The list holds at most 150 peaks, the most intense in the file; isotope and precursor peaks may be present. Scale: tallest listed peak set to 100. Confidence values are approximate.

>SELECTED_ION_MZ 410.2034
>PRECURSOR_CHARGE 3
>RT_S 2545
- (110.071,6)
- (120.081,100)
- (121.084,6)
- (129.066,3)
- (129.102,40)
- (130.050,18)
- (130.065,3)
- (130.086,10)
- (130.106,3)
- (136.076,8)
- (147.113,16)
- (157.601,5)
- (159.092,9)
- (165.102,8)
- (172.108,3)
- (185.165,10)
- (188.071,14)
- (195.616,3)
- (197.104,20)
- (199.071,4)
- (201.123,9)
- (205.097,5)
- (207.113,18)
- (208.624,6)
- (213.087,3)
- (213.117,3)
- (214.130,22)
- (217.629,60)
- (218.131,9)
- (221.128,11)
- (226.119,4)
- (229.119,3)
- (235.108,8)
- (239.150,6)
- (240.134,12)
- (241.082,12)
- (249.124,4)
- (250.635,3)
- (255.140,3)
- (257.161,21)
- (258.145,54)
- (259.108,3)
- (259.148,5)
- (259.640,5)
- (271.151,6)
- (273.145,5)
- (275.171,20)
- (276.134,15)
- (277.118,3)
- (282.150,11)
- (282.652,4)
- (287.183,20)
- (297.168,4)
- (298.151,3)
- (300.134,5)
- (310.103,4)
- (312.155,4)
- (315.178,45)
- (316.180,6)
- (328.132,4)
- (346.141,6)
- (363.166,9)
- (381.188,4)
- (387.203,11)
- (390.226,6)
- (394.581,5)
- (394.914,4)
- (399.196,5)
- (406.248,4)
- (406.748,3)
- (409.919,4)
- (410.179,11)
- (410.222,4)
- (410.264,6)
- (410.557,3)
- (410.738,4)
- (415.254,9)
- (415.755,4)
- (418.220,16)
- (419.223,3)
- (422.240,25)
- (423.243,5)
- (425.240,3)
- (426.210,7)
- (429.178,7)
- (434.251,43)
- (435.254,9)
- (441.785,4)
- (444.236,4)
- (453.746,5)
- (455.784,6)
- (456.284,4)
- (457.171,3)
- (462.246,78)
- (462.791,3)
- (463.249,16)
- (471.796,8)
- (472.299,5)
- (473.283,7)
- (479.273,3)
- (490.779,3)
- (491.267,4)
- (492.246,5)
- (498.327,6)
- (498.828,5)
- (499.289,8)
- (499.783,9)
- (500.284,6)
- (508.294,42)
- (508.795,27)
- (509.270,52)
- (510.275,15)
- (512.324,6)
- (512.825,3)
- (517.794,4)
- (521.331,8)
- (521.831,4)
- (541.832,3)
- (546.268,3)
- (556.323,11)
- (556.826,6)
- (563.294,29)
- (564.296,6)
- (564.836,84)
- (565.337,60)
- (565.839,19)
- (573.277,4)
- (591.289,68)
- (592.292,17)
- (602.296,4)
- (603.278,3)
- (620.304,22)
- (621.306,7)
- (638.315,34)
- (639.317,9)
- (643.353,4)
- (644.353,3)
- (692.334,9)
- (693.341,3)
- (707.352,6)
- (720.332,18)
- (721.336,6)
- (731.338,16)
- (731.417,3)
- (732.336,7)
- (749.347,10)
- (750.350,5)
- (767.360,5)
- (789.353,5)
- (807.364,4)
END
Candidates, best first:
1) GRTFEESFQK (confidence 0.99)
Mods: none
Molecular formula: C54H81N15O18
Monoisotopic mass: 1227.5884 Da
Explained intensity: 55%
Bond coverage: 8 of 9
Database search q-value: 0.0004
Protein: Carbamoyl-phosphate synthase [ammonia], mitochondrial (CPS1, P31327)
Location: 802-811
Taxon: Homo sapiens
Neutral mass: 1227.588 Da
Fragment assignments: 147.113 = y(1)+, 275.171 = y(2)+, 422.240 = y(3)+, 509.270 = y(4)+, 255.140 = y(4)++, 638.315 = y(5)+, 767.360 = y(6)+, 214.130 = b(2)+, 315.178 = b(3)+, 462.246 = b(4)+, 591.289 = b(5)+, 720.332 = b(6)+, 807.364 = b(7)+, 129.102 = y(1)-H2O+, 130.086 = y(1)-NH3+, 257.161 = y(2)-H2O+, 258.145 = y(2)-NH3+, 491.267 = y(4)-H2O+, 492.246 = y(4)-NH3+, 620.304 = y(5)-H2O+, 749.347 = y(6)-H2O+, 197.104 = b(2)-NH3+, 297.168 = b(3)-H2O+, 298.151 = b(3)-NH3+, 444.236 = b(4)-H2O+, 573.277 = b(5)-H2O+, 789.353 = b(7)-H2O+, 287.183 = a(3)+, 434.251 = a(4)+, 563.294 = a(5)+, 692.334 = a(6)+, 207.113 = internal SF-CO, 221.128 = internal TF-CO, 235.108 = internal SF, 249.124 = internal TF, 259.108 = internal FE-H2O, 276.134 = internal FQ, 277.118 = internal FE, 363.166 = internal SFQ, 120.081 = imm F, 121.084 = imm F isotope, 259.148 = y(2)-NH3+ isotope, 316.180 = b(3)+ isotope, 423.243 = y(3)+ isotope, 435.254 = a(4)+ isotope, 463.249 = b(4)+ isotope, 510.275 = y(4)+ isotope, 564.296 = a(5)+ isotope, 592.292 = b(5)+ isotope, 621.306 = y(5)-H2O+ isotope, 639.317 = y(5)+ isotope, 693.341 = a(6)+ isotope, 721.336 = b(6)+ isotope, 750.350 = y(6)-H2O+ isotope

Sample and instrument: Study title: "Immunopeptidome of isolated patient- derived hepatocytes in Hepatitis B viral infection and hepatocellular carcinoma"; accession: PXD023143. Taxon: Homo sapiens. Sample details: extract: HLA-I bound peptides (immunoprecipitation). Was there a digestion step? No, the peptides were measured without protease treatment. Mass spectrometer: Orbitrap Fusion Lumos. Fragmentation method: HCD.